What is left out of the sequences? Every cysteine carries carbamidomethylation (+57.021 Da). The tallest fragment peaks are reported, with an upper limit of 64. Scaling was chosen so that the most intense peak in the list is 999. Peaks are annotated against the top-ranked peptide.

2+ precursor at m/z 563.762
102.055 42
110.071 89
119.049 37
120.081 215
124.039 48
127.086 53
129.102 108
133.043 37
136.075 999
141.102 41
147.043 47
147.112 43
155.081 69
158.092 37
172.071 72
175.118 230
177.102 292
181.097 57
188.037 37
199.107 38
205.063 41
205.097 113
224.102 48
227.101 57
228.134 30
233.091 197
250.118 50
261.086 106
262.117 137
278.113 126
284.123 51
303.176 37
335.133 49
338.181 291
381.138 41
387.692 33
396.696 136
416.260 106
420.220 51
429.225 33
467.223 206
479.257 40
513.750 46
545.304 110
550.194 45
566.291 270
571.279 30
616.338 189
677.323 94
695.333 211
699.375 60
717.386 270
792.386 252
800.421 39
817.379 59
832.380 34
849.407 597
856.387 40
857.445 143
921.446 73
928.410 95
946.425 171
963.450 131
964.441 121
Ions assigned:
| m/z | ion |
|---|---|
| 102.055 | imm. E |
| 127.086 | internal GP-CO |
| 136.075 | imm. Y |
| 155.081 | internal GP |
| 158.092 | y(1)-NH3 |
| 172.071 | internal NG |
| 175.118 | y(1) |
| 199.107 | internal PE-CO |
| 227.101 | internal PE |
| 250.118 | a(2) |
| 261.086 | b(2)-NH3 |
| 278.113 | b(2) |
| 284.123 | internal GPE |
| 335.133 | b(3) |
| 338.181 | y(2) |
| 387.692 | y(6)-H2O(2+) |
| 396.696 | y(6)(2+) |
| 467.223 | y(3) |
| 566.291 | y(4) |
| 677.323 | y(5)-H2O |
| 695.333 | y(5) |
| 792.386 | y(6) |
| 832.380 | y(7)-NH3 |
| 849.407 | y(7) |
| 946.425 | y(8)-NH3 |
| 963.450 | y(8) |
Top candidate: YNGPEVEYR
Estimated confidence: 99%
Lower-ranked matches: n/a
Modified residues: none | Formula: C50H71N13O17 | Backbone bonds with an ion: 8 of 8 | Protein: Tight junction protein ZO-1-like isoform X1 (LOC116307187, A0A6P8J083) | Location: 1105-1113 | Neutral mass: 1125.509 Da | Peptide ends: one end was not made by the enzyme

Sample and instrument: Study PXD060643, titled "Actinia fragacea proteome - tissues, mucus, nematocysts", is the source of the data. Sample organism: Actinia fragacea. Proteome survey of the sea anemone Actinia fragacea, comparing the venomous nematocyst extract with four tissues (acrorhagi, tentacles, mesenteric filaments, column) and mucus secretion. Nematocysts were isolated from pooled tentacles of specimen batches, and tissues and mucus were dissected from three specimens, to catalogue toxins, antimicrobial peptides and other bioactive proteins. Sample conditions: extract: SDT buffer protein extract, trypsin digest. The protease here was trypsin. Instrument: Q Exactive HF.